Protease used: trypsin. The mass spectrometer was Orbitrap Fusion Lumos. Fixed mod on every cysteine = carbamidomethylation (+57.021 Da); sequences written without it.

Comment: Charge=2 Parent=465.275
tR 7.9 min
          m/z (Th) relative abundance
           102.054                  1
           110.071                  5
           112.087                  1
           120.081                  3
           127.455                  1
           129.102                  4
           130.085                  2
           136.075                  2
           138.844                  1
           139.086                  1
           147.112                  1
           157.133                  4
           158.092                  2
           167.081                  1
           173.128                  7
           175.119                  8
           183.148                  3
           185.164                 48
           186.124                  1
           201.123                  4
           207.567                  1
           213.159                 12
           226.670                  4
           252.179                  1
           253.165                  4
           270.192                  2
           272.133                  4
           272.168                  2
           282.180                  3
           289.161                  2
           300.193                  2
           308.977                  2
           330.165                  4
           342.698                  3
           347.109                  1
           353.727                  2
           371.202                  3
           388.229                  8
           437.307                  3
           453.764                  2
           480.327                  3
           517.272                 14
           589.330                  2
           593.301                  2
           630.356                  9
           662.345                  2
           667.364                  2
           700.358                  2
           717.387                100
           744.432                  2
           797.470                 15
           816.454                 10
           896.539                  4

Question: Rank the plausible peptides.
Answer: LVSLEVNR - high

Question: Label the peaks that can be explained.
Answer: {"717.387": "y6", "185.164": "a2", "517.272": "y4", "213.159": "b2", "816.454": "y7", "630.356": "y5", "388.229": "y3", "175.119": "y1", "173.128": "int SL-CO", "330.165": "int SLE", "201.123": "int SL", "272.133": "y2-NH3", "282.180": "b3-H2O", "371.202": "y3-NH3", "300.193": "b3", "158.092": "y1-NH3", "700.358": "y6-NH3", "289.161": "y2", "102.054": "imm. E", "112.087": "imm. R-NH3"}

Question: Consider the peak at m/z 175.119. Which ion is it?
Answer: At m/z 175.119: y1, corresponding to the last residue (R), charge 1+.

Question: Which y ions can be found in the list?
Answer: y1, y2, y3, y4, y5, y6 and y7.

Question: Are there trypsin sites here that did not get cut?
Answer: Count: 0.